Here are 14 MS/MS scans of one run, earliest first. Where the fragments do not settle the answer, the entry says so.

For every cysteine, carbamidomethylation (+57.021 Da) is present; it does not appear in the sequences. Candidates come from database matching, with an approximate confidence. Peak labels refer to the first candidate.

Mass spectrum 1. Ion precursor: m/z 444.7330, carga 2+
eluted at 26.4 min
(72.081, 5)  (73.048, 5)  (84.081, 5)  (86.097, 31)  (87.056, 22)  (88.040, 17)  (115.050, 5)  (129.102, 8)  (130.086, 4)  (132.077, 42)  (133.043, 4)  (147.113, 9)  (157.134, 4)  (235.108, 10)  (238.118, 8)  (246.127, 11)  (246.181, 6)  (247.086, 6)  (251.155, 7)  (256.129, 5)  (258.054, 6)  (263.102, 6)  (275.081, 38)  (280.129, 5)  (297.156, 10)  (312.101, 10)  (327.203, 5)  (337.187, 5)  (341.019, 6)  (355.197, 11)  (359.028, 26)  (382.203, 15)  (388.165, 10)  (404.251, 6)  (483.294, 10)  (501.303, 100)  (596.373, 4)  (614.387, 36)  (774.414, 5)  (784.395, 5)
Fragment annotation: no ion series assigned
Possible peptides: unidentified

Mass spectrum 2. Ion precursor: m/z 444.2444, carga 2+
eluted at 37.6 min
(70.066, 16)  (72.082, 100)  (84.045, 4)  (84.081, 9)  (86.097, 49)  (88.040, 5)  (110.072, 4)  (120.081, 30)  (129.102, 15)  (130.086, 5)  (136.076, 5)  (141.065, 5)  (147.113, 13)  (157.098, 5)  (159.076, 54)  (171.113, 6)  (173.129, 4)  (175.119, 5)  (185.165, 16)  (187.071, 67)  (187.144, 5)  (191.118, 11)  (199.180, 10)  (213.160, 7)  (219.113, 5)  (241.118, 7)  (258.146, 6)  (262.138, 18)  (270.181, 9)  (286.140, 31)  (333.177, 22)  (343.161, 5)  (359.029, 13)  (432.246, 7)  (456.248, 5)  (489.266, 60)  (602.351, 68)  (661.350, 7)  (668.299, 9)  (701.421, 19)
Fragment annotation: 147.113 is y1, 602.351 is y6, 701.421 is y7, 187.071 is b2, 286.140 is b3, 129.102 is y1-H2O, 130.086 is y1-NH3, 159.076 is a2, 258.146 is a3, 171.113 is int. VA, 72.082 is imm V, 84.045 is imm E-H2O, 84.081 is imm K-NH3, 86.097 is imm L/I, 88.040 is imm D
Possible peptides:
* ADVAAEIAK - 0.40

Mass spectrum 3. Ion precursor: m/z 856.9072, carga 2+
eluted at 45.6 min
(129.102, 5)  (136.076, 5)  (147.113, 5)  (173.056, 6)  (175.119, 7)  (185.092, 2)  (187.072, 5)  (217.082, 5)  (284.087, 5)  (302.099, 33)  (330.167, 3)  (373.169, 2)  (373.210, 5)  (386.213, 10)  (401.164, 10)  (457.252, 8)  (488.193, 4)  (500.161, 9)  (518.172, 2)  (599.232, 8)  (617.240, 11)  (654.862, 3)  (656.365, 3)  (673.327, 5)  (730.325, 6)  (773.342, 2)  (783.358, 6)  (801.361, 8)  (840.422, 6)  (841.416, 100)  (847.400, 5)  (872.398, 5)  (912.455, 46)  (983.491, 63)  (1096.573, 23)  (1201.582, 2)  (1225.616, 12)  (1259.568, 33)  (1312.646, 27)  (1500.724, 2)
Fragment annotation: no ion series assigned
Possible peptides: no confident match

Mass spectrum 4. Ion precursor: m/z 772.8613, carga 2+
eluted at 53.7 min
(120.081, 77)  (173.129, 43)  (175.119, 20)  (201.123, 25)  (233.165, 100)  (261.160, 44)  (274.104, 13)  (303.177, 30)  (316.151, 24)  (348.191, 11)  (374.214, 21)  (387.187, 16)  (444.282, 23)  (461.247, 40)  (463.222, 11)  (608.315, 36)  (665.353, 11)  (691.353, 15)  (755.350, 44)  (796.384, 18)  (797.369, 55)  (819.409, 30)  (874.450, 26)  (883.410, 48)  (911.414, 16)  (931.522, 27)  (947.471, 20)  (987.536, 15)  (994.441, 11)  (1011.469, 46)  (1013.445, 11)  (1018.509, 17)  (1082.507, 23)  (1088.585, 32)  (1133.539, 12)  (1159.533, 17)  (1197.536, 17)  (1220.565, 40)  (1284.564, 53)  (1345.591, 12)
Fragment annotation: no ion series assigned
Possible peptides: unknown

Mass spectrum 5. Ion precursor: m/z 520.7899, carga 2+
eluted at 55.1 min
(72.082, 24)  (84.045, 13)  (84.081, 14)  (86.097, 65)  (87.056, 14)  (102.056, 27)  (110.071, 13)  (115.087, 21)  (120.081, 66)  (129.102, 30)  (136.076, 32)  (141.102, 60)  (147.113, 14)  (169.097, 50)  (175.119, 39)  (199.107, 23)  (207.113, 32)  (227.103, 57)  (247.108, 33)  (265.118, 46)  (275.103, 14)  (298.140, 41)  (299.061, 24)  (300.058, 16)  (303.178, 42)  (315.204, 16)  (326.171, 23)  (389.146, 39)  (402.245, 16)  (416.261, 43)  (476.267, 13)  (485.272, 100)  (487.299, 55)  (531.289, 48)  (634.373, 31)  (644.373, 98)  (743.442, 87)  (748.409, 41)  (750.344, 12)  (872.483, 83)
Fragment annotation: no ion series assigned
Possible peptides: unidentified

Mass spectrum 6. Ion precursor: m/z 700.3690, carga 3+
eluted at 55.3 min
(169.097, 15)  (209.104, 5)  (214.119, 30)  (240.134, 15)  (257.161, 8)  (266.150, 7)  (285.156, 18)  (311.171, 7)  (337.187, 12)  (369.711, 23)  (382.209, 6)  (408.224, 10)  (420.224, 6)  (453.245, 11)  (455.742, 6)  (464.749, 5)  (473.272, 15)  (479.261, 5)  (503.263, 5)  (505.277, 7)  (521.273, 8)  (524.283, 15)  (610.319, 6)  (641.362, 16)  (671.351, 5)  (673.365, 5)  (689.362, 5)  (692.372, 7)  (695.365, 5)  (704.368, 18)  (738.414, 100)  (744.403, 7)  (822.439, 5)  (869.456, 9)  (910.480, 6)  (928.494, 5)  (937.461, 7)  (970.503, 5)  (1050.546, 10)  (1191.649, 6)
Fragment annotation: 479.261 is y8(2+), 744.403 is b6, 408.224 is b7(2+), 869.456 is y7-NH3
Possible peptides:
* (+42.01)-MKITVEANVNAPITDVWR - 0.35

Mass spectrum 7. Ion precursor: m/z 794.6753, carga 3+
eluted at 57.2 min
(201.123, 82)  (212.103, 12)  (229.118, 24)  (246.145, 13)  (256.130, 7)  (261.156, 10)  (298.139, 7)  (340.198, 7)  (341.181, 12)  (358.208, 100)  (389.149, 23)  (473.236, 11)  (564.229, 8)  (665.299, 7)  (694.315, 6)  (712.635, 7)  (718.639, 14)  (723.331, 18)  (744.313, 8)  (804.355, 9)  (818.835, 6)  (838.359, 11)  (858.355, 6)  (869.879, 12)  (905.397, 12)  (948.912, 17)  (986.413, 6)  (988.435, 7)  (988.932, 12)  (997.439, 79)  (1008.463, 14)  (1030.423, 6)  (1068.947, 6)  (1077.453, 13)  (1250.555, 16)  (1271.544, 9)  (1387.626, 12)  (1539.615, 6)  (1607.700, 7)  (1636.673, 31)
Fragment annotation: 261.156 is y2, 358.208 is y3, 473.236 is y4, 723.331 is y6, 838.359 is y7, 1008.463 is y9, 1250.555 is y11, 1387.626 is y12, 694.315 is y12(2+), 1607.700 is y14, 804.355 is y14(2+), 869.879 is y15(2+), 905.397 is y16(2+), 948.912 is y17(2+), 997.439 is y18(2+), 665.299 is y18(3+), 1077.453 is y19(2+), 718.639 is y19(3+), 229.118 is b2, 389.149 is b3, 340.198 is y3-H2O, 341.181 is y3-NH3, 988.435 is y18-H2O(2+), 988.932 is y18-NH3(2+), 1068.947 is y19-NH3(2+), 201.123 is a2, 212.103 is int. PN, 256.130 is int. PSA
Possible peptides:
* DICPSAMGYHNQGLDSYDPNK - 0.99
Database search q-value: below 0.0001

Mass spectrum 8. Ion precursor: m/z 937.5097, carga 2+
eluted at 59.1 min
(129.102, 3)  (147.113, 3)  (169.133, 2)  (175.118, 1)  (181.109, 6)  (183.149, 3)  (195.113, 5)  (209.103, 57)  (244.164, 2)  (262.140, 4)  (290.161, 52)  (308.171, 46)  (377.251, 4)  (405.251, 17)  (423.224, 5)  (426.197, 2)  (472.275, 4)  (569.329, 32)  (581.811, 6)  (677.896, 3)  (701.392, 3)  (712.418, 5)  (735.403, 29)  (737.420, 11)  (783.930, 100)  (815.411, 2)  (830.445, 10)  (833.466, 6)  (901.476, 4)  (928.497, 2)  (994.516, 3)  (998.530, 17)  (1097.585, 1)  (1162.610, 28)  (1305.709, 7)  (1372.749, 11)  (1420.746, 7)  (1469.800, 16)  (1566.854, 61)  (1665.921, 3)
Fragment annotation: no ion series assigned
Possible peptides: no peptide assigned

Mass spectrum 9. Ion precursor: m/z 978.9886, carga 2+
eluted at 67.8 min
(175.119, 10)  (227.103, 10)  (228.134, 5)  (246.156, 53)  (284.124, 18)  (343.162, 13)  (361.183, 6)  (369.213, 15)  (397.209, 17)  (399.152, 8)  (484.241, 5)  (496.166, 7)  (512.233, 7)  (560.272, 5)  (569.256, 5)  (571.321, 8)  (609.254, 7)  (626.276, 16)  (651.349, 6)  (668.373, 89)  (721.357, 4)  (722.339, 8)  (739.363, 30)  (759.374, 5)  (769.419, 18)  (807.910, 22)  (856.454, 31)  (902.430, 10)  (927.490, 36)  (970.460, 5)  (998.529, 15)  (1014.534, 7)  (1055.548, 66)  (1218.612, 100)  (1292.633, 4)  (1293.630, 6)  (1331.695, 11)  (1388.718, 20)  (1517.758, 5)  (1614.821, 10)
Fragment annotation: no ion series assigned
Possible peptides: no peptide assigned

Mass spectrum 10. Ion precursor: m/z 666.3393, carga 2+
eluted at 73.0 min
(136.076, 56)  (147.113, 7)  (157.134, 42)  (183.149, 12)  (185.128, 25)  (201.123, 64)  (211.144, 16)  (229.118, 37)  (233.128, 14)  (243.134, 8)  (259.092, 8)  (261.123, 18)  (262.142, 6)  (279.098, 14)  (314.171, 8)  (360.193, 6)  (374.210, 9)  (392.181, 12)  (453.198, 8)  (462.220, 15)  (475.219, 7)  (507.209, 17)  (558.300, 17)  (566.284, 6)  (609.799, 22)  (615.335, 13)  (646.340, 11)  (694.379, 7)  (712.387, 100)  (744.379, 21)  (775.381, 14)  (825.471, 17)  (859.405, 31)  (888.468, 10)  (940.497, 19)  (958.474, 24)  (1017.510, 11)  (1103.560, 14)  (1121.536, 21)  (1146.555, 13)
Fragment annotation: 558.300 is y6, 744.379 is y7, 859.405 is y8, 958.474 is y9, 1121.536 is y10, 609.799 is y11(2+), 211.144 is b2, 374.210 is b3, 183.149 is a2, 360.193 is int. PYV, 475.219 is int. PYVD, 136.076 is imm Y
Possible peptides:
* LPYVDWGSAAPR - 0.98
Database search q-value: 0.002
Probable second peptide in the scan: DLYDLPPEELK/2 at m/z 666.34, with 147.113 is y1, 229.118 is b2, 392.181 is b3, 507.209 is b4, 615.335 is y5, 712.387 is y6, 825.471 is y7, 940.497 is y8, 1103.560 is y9

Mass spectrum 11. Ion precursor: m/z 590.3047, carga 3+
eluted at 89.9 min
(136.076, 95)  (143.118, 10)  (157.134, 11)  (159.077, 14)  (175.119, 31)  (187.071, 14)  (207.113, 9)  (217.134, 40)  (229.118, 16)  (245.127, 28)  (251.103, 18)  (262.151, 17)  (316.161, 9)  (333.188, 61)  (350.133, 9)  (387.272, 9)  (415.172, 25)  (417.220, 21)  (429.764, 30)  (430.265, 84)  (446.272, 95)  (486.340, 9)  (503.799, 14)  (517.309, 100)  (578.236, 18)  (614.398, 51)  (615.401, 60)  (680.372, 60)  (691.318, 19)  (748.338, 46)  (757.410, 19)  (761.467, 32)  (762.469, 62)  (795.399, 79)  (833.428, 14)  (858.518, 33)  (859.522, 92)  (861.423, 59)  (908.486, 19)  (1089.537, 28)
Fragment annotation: no ion series assigned
Possible peptides: no reliable match
Some peaks fit a peptide that may have been co-isolated: GDFPFGAVIVR/2 at m/z 589.32, with 175.119 is y1, 387.272 is y3, 486.340 is y4, 614.398 is y6, 761.467 is y7, 858.518 is y8

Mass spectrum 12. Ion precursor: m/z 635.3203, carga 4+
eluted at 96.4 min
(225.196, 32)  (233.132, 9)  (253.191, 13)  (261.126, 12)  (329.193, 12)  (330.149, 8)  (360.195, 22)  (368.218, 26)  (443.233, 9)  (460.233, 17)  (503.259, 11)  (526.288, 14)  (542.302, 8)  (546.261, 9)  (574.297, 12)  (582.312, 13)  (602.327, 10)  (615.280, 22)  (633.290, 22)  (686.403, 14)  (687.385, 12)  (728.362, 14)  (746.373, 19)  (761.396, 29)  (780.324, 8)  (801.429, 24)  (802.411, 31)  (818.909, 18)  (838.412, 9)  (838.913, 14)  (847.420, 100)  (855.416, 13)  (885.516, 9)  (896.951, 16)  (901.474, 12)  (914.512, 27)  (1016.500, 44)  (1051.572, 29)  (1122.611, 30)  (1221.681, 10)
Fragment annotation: 329.193 is y3, 460.233 is y4, 686.403 is y6, 801.429 is y7, 914.512 is y8, 1051.572 is y9, 526.288 is y9(2+), 1122.611 is y10, 1221.681 is y11, 761.396 is y14(2+), 818.909 is y15(2+), 847.420 is y16(2+), 896.951 is y17(2+), 261.126 is b2, 360.195 is b3, 546.261 is b5, 633.290 is b6, 746.373 is b7, 838.412 is y16-H2O(2+), 838.913 is y16-NH3(2+), 615.280 is b6-H2O, 728.362 is b7-H2O, 233.132 is a2
Possible peptides:
* M(+15.99)LVGESLVGDGNEVAHIDLIMGPR - 0.99
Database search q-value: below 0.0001

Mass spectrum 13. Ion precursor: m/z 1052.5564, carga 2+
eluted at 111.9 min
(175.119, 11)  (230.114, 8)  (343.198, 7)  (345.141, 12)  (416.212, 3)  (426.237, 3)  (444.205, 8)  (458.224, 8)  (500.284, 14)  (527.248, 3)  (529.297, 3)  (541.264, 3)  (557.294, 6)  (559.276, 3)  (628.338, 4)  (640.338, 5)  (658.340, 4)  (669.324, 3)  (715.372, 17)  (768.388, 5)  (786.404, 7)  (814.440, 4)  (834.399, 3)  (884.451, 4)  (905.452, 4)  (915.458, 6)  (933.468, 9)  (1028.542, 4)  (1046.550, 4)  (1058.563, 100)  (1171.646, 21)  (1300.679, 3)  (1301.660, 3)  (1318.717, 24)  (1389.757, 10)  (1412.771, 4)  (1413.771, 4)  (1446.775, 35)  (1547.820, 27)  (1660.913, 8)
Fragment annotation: no ion series assigned
Possible peptides: unknown

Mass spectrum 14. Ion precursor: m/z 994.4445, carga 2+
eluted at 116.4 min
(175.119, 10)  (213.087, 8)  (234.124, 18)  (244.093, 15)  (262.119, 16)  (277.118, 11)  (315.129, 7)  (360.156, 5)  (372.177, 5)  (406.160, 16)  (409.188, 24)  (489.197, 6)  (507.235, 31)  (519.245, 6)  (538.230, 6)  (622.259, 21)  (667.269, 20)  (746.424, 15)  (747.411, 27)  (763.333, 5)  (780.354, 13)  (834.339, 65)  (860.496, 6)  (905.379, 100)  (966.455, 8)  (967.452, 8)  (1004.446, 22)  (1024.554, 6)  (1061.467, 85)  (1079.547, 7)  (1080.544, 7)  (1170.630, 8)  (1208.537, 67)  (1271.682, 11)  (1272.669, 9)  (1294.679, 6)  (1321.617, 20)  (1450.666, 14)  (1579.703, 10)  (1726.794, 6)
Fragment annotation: no ion series assigned
Possible peptides: unassigned

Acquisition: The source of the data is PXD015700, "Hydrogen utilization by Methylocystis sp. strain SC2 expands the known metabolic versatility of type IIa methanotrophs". The specimen is from Methylocystis hydrogenophila. Conditions of this sample: strain: SC2; material: cells. Protein digestion was performed with trypsin. Recorded on Q Exactive.